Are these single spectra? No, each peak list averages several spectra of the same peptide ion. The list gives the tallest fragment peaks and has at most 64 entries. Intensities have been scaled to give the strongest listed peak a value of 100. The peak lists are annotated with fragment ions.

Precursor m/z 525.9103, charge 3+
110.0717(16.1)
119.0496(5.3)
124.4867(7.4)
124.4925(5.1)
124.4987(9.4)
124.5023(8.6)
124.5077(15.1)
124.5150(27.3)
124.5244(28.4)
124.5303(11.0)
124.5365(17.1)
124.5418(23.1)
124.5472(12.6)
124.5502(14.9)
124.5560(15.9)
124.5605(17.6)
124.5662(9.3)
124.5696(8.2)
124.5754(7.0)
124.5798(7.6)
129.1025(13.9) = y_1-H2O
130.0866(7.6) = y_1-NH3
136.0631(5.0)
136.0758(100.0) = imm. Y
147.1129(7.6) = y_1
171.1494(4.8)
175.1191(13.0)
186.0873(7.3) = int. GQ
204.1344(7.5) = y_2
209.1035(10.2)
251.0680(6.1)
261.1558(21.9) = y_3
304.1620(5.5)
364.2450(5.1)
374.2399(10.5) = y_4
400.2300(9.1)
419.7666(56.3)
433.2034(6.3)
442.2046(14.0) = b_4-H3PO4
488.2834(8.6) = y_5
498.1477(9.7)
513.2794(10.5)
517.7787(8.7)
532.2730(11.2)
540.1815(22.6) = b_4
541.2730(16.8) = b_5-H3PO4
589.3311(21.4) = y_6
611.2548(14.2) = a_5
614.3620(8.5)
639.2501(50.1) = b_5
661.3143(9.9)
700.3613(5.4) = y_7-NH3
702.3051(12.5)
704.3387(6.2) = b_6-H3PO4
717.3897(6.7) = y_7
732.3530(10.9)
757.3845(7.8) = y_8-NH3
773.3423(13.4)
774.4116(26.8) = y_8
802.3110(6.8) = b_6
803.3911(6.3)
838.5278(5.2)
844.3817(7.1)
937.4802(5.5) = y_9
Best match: RS[Phospho]SEVYGQTNIGGK (toss-up, 55%); RSS[Phospho]EVYGQTNIGGK (toss-up, 40%)
Taxon: Escherichia coli

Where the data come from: The sample comes from Escherichia coli. Fragmentation was carried out by HCD.